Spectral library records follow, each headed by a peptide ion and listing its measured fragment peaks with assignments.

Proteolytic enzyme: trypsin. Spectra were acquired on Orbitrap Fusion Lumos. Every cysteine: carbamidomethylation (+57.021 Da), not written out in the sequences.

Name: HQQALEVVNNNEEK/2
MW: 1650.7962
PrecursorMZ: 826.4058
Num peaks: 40
110.07 993 imm(H)
129.10 124 y1-H2O
130.09 97 y1-NH3
147.11 144 y1
155.09 519
229.09 97 internal NN
240.10 111
248.11 183 b2-H2O
249.10 503 b2-NH3
258.14 228 y2-H2O
266.12 999 b2
276.15 168 y2
311.13 194
328.16 127 internal QQA
359.15 134
376.17 405 b3-H2O
387.19 195 y3-H2O
394.18 260 b3
465.22 302 b4
472.17 89 internal NNNE
519.24 167 y4
578.30 267 b5
633.28 213 y5
707.35 495 b6
730.30 217 y6-NH3
747.33 595 y6
806.41 474 b7
808.89 93
846.39 440 y7
905.48 294 b8
945.46 287 y8
1019.53 124 b9
1074.50 330 y9
1187.59 243 y10
1258.62 301 y11
1369.66 256 y12-NH3
1376.66 92 b12
1386.69 301 y12
1496.74 133 y13-H2O
1651.80 570 p
Estimated confidence: 0.99

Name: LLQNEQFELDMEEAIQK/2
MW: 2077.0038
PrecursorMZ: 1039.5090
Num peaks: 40
101.07 736 imm(Q)
129.10 397 y1-H2O
147.11 266 y1
159.09 292
199.18 659 a2
226.08 333 internal NE-H2O
227.17 279 b2
230.08 734
240.13 242
242.15 418 internal LQ
243.11 316 internal QN
244.09 261 internal NE
244.16 999
257.16 416 y2-H2O
258.14 474 y2-NH3
275.17 432 y2
345.11 999
355.12 252
355.23 391 b3
360.12 254
372.15 610 internal QNE
388.25 350 y3
405.18 279 internal EQF
459.19 225
459.29 546 y4
461.17 229
483.18 244
505.16 209 internal DMEE
570.33 208 y5-H2O
588.33 414 y5
598.32 207 b5
717.38 272 y6
743.32 488
848.41 376 y7
963.44 392 y8
1061.53 261
1062.51 215
1076.53 523 y9
1205.57 442 y10
1352.64 774 y11
Estimated confidence: 0.99

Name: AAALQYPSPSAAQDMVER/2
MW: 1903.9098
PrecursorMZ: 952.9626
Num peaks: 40
157.13 29 internal AL-CO
169.10 37
175.12 49 y1
185.13 30 internal AL
214.12 195 b3
242.15 57 internal LQ
261.12 19 internal YP
264.13 26 internal QY-CO
292.13 26 internal QY
299.21 60 a4
306.14 30
313.19 44 internal ALQ
325.15 20
327.20 75 b4
332.16 43
342.18 23
346.14 25
377.18 21
384.22 28 internal AALQ
417.18 68
445.25 17
455.27 27 b5
488.21 35
502.27 19 internal LQYP
534.27 127 y4
573.30 23
618.32 27 b6
649.30 23 y5
777.36 20 y6
848.39 35 y7
919.43 35 y8
1006.46 28 y9
1103.51 192 y10
1113.49 20
1190.54 84 y11
1269.58 65 y12-H2O
1287.60 999 y12
1450.66 217 y13
1561.69 27 y14-NH3
1578.73 20 y14
Estimated confidence: 0.99